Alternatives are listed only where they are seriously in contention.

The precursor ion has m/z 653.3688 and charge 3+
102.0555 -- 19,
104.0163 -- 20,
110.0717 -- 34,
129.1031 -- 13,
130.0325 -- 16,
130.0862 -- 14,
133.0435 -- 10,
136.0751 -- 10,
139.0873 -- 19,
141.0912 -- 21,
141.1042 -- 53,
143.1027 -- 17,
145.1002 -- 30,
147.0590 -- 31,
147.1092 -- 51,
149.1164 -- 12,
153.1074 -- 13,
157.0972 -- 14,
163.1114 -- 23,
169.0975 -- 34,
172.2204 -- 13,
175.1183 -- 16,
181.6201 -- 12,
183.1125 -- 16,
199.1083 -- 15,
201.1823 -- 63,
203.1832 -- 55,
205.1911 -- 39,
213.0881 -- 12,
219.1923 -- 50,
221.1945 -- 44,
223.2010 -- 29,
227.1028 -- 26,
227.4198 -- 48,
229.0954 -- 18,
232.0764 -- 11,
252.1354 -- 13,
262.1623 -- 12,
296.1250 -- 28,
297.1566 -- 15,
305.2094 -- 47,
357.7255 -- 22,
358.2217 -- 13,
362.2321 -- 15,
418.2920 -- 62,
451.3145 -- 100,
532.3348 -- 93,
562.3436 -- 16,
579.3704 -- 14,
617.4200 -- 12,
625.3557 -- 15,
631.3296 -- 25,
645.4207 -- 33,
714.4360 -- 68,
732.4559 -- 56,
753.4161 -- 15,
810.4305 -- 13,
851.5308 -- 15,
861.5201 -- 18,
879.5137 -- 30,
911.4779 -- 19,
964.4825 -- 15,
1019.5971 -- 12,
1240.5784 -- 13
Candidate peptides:
1. [+304.2054]-LNISFPATGC[+71.0371]QK[+304.2054] | 90%
Modifications: an iTRAQ 8-plex tag on the N-terminus, propionamide on C10 and an iTRAQ 8-plex tag on K12
Calculated mass: 1957.0916 Da
Intensity explained: 33%
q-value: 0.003
Neutral mass: 1957.085 Da
Stretches of unproven order: P6-A7
Peak annotations:
m/z 451.3145: y1
m/z 532.3348: b2
m/z 714.4360: b4-H2O
m/z 418.2920: b1
m/z 732.4559: b4
m/z 305.2094: tag ion
m/z 645.4207: b3
m/z 879.5137: b5
m/z 911.4779: y5
m/z 562.3436: y2-NH3
m/z 753.4161: y3
m/z 579.3704: y2
m/z 810.4305: y4
m/z 617.4200: a3

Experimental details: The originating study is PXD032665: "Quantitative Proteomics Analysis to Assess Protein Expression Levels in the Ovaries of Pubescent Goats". Species of origin: Capra hircus. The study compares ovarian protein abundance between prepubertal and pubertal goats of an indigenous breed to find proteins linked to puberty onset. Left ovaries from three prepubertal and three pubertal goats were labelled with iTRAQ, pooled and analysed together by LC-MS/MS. Experimental condition: strain: Anhui white goat; material: ovary; itraq mix: prepubertal and pubertal ovaries. The sample was digested using trypsin. The experiment used Q Exactive HF as its mass spectrometer.